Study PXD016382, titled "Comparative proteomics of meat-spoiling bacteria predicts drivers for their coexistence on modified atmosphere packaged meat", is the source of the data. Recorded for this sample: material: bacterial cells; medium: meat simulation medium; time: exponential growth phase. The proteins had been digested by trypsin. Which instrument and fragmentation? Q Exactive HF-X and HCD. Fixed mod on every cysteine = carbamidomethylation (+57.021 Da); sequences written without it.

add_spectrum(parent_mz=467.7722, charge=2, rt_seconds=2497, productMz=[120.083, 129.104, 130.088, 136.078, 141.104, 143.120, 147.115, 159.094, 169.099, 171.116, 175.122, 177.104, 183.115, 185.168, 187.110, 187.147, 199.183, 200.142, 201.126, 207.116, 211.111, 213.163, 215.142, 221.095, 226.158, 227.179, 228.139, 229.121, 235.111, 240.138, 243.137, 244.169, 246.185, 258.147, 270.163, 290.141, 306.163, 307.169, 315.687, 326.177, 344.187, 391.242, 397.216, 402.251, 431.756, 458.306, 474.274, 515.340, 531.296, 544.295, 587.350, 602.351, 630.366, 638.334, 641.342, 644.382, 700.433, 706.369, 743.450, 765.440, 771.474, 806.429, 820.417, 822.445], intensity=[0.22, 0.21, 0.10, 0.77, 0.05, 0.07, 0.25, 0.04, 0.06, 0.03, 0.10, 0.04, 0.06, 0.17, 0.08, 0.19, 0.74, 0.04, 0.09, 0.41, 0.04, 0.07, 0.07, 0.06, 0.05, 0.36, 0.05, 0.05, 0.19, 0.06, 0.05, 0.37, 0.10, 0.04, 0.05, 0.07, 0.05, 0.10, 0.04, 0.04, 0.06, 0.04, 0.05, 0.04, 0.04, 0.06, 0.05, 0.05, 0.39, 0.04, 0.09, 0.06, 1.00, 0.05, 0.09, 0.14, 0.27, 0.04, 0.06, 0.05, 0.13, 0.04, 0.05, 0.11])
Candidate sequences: {"YALETLPK": "99%"}
Mods: none
Elemental formula: C44H71N9O13
Theoretical neutral mass: 933.5171 Da
Mass error: +13.6 ppm
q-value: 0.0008
Observed mass: 933.530 Da
Order not shown by the fragments: T5-L6
Peak identities:
147.115 y1
244.169 y2
458.306 y4
587.350 y5
700.433 y6
771.474 y7
235.111 b2
129.104 y1-18
130.088 y1-17
226.158 y2-18
207.116 a2
326.177 internal-LET-18
344.187 internal-LET
136.078 immonium Y